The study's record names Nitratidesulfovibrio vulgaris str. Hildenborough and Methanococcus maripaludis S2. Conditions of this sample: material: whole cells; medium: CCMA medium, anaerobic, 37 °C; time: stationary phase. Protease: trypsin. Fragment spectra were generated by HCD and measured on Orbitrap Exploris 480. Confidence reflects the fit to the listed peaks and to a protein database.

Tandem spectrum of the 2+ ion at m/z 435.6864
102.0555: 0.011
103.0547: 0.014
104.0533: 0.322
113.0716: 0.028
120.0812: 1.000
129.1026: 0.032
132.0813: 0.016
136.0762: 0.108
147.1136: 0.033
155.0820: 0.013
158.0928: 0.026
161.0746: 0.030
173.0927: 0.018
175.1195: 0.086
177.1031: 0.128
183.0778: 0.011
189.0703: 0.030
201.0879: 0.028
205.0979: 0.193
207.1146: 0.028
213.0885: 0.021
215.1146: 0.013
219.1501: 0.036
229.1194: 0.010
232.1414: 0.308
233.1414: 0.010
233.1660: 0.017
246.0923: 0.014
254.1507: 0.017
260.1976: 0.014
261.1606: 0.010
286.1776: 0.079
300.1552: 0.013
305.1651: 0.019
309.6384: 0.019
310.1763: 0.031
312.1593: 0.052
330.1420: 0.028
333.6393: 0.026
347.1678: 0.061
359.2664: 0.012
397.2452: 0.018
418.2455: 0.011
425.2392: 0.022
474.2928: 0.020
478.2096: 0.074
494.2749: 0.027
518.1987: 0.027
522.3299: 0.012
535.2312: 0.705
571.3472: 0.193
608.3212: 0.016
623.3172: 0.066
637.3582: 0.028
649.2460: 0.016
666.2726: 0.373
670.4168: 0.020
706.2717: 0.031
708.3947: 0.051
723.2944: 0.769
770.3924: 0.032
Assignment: FGMGMDGR
Est. probability: 99%
Calculated mass: 869.3524 Da; Precursor error: +6.7 ppm; Share of listed intensity explained: 77%; Species: Nitratidesulfovibrio vulgaris
Peak annotations: immonium M at 104.0533, immonium F at 120.0812, y1-NH3 at 158.0928, internal GM-CO at 161.0746, y1 at 175.1195, a2 at 177.1031, internal GM at 189.0703, b2 at 205.0979, y2-NH3 at 215.1146, y2 at 232.1414, internal GMG at 246.0923, y3-NH3 at 330.1420, y6++ at 333.6393, y3 at 347.1678, y4 at 478.2096, y5 at 535.2312, y6-NH3 at 649.2460, y6 at 666.2726, y7-NH3 at 706.2717, y7 at 723.2944
Probable second peptide in the scan: EAVPDVIK, 2+, precursor 435.75. Ions: y1 at 147.1136, b2 at 201.0879, y2 at 260.1976, b3 at 300.1552, y3 at 359.2664, y4 at 474.2928, y5 at 571.3472, y6 at 670.4168